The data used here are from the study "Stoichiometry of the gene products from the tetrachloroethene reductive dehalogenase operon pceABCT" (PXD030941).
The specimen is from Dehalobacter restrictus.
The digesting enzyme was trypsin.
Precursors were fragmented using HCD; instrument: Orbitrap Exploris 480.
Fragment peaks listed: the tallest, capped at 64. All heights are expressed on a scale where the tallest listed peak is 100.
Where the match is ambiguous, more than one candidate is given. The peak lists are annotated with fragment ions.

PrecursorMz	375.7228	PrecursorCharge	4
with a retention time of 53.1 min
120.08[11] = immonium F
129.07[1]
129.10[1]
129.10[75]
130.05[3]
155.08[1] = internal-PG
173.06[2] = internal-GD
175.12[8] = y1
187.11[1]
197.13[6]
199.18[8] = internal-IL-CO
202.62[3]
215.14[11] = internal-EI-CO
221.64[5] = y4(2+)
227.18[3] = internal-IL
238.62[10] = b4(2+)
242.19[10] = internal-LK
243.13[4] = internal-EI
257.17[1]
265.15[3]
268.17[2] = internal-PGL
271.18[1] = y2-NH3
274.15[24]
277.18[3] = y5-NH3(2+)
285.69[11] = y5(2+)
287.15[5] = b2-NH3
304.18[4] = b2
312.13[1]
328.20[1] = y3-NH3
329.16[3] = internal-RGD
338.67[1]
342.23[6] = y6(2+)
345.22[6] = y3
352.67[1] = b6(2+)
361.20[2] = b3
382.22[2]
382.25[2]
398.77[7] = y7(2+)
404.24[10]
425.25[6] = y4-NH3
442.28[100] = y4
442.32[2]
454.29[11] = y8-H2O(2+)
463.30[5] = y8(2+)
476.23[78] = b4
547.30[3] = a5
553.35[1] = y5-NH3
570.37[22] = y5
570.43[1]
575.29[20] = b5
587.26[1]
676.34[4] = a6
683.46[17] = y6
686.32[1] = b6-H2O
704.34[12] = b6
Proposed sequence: FRGDVEILKPGLR
Conf.: very high
Molecular formula: C68H114N20O18 | Mass error: +0.1 ppm | Cleavages seen: 10 of 12 | Protein match: Cobyric acid synthase (cobQ, A0A857DH41) | Protein's organism: Dehalobacter restrictus | Observed mass: 1498.862 Da